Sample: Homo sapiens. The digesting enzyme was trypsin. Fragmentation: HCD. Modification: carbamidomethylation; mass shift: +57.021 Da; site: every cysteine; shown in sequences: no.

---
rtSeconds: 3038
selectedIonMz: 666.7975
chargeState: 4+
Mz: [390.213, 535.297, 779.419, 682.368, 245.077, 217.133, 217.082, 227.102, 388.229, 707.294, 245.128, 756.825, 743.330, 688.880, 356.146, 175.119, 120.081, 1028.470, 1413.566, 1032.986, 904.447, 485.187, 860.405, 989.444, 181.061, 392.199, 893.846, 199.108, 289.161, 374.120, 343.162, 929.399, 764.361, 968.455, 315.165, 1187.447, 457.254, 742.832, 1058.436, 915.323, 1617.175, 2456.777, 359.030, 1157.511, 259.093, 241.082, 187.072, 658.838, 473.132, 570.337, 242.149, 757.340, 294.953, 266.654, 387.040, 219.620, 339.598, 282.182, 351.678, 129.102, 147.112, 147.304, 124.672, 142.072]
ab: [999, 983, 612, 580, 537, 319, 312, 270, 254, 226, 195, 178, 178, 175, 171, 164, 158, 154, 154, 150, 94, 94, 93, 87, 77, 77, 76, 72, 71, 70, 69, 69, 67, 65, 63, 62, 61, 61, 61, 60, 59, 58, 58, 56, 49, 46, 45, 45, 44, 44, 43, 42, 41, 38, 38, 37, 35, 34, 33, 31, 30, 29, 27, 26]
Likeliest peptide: DEEPEEEGEEDLRDGGVPFFVNR
Confidence in the match: very strong
Not ruled out: none found
PTMs: none
Matched intensity: 72%
From protein: Tubulinyl-Tyr carboxypeptidase 1 (VASH1, Q7L8A9)
Position in protein: 42-64
Species: Homo sapiens
Residues whose order the peaks leave open: D1-E2, P4-E5, E7-G8, E9-D11, L12-G16
Peak assignments: immonium F = 120.08, y1 = 175.12, internal EG = 187.07, internal EP-CO = 199.11, a2 = 217.08, internal PF-CO = 217.13, internal EP = 227.10, internal EE-H2O = 241.08, b2 = 245.08, internal PF = 245.13, internal EE = 259.09, y2 = 289.16, internal EEP = 356.15, b3 = 374.12, y3 = 388.23, y6²⁺ = 390.21, internal PFF = 392.20, internal EEPE = 485.19, y4 = 535.30, y5 = 682.37, y12²⁺ = 688.88, y20³⁺ = 764.36, y6 = 779.42, b16²⁺ = 893.85, b8 = 915.32, y17²⁺ = 968.46, y18²⁺ = 1032.99